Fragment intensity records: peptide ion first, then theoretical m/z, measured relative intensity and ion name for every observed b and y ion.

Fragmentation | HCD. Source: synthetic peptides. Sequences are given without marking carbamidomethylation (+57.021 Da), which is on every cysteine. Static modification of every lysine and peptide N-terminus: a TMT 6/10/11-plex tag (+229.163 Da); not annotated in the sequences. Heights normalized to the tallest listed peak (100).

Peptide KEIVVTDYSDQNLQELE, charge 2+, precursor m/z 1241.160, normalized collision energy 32
148.06 | 5 = y1; 261.14 | 6 = y2
390.19 | 2 = y3; 518.25 | 5 = y4
587.43 | 11 = b1; 703.92 | 13 = b8^2
716.47 | 14 = b2; 747.43 | 10 = b9^2
804.95 | 70 = b10^2; 829.55 | 23 = b3
868.98 | 59 = b11^2; 926.00 | 100 = b12^2
928.62 | 38 = b4; 982.54 | 58 = b13^2
1027.69 | 31 = b5; 1046.57 | 28 = b14^2
1111.09 | 32 = b15^2; 1128.74 | 9 = b6
1167.63 | 8 = b16^2; 1243.77 | 34 = b7
1406.83 | 10 = b8; 1493.86 | 5 = b9
1608.89 | 7 = b10; 1736.95 | 3 = b11

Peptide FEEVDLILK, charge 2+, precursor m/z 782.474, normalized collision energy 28
376.28 | 77 = y1; 377.24 | 34 = b1
489.36 | 68 = y2; 506.28 | 37 = b2
602.44 | 26 = y3; 635.32 | 41 = b3
715.53 | 98 = y4; 734.39 | 33 = b4
830.55 | 33 = y5; 849.42 | 100 = b5
929.62 | 24 = y6; 962.50 | 28 = b6
1058.67 | 21 = y7; 1075.59 | 37 = b7
1187.71 | 17 = y8; 1188.67 | 34 = b8

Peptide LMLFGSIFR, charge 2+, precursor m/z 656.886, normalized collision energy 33
175.12 | 100 = y1; 322.19 | 9 = y2
343.25 | 83 = b1; 435.27 | 3 = y3
474.29 | 48 = b2; 522.30 | 8 = y4
579.32 | 20 = y5; 587.38 | 44 = b3
726.39 | 33 = y6; 734.45 | 23 = b4
791.47 | 21 = b5; 839.48 | 38 = y7
878.50 | 62 = b6; 970.52 | 69 = y8
991.58 | 33 = b7; 1138.65 | 20 = b8

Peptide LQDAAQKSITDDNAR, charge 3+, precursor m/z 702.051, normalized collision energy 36
175.12 | 47 = y1; 246.16 | 7 = y2
343.25 | 33 = b1; 360.20 | 100 = y3
471.31 | 13 = b2; 475.23 | 73 = y4
586.34 | 87 = b3; 590.25 | 7 = y5
607.37 | 33 = b7^2; 624.84 | 7 = y9^2
650.88 | 27 = b8^2; 657.38 | 20 = b4
688.87 | 7 = y10^2; 691.30 | 20 = y6
707.43 | 20 = b9^2; 724.39 | 7 = y11^2
728.41 | 20 = b5; 757.95 | 7 = b10^2
759.91 | 67 = y12^2; 804.38 | 7 = y7
815.46 | 53 = b11^2; 817.42 | 13 = y13^2
856.47 | 13 = b6; 872.98 | 67 = b12^2
881.45 | 27 = y14^2; 891.42 | 20 = y8
930.00 | 20 = b13^2; 965.52 | 33 = b14^2

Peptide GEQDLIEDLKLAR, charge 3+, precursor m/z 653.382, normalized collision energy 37
175.12 | 48 = y1; 246.16 | 7 = y2
287.19 | 6 = b1; 358.75 | 3 = y4^2
359.24 | 7 = y3; 415.29 | 94 = y5^2
416.23 | 17 = b2; 472.81 | 20 = y6^2
537.33 | 5 = y7^2; 544.29 | 10 = b3
593.87 | 5 = y8^2; 650.41 | 42 = y9^2
659.32 | 100 = b4; 707.93 | 4 = y10^2
716.50 | 3 = y4; 771.96 | 7 = y11^2
772.40 | 42 = b5; 800.45 | 20 = b10^2
829.58 | 10 = y5; 836.48 | 3 = y12^2
857.00 | 12 = b11^2; 885.49 | 13 = b6
892.51 | 27 = b12^2; 944.61 | 8 = y6
1014.53 | 8 = b7; 1073.65 | 13 = y7
1129.56 | 28 = b8; 1186.74 | 6 = y8
1242.64 | 2 = b9; 1299.82 | 2 = y9
1414.85 | 3 = y10